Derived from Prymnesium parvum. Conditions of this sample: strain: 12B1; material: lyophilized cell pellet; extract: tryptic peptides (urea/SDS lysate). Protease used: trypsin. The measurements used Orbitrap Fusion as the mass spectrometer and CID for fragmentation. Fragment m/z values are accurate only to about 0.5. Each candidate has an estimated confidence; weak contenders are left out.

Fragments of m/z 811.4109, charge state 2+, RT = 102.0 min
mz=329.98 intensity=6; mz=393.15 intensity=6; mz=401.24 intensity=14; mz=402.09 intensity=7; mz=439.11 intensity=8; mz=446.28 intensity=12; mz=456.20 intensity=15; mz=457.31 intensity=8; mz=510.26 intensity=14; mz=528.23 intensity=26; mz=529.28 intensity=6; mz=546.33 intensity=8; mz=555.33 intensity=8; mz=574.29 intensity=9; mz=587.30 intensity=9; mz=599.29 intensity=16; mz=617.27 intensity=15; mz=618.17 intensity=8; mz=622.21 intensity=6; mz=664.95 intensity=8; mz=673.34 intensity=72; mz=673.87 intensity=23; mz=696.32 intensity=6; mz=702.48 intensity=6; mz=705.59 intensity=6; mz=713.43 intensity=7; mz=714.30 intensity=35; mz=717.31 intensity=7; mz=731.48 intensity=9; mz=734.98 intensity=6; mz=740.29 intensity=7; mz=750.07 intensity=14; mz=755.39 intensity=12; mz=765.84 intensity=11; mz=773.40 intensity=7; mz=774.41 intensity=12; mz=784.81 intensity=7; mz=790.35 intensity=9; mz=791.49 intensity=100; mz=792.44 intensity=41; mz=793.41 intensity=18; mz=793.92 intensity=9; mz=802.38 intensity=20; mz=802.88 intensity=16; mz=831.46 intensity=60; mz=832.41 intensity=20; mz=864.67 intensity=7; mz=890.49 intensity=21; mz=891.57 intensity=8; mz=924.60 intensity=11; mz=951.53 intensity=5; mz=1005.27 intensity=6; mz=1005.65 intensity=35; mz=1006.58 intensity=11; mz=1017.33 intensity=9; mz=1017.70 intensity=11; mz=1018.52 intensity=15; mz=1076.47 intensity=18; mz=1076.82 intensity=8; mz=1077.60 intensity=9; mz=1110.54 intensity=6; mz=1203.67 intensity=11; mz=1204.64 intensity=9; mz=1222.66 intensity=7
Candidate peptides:
1. EFPTAADVPSTLFAR, probability 99%
Modifications: none
Theoretical neutral mass: 1620.8148 Da
Mass error: -4.6 ppm
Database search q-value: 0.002
Source protein: TNase-like domain-containing protein (AB1Y20_014453, A0AB34IDQ7)
Taxon: Prymnesium parvum
Observed mass: 1620.807 Da
Stretches of unproven order: E1-F2, P3-T4, P9-L12, F13-R15
Assigned peaks:
* 393.15 = y3
* 528.23 = b5-18
* 546.33 = b5
* 574.29 = y11^2+
* 599.29 = b6-18
* 617.27 = b6
* 673.34 = y13^2+
* 714.30 = b7-18
* 773.40 = y7-18
* 774.41 = y7-17
* 791.49 = y7
* 792.44 = y7 isotope
* 802.38 = precursor-18^2+
* 831.46 = b8
* 832.41 = b8 isotope
* 890.49 = y8
* 891.57 = y8 isotope
* 1005.65 = y9
* 1006.58 = y9 isotope
* 1076.47 = y10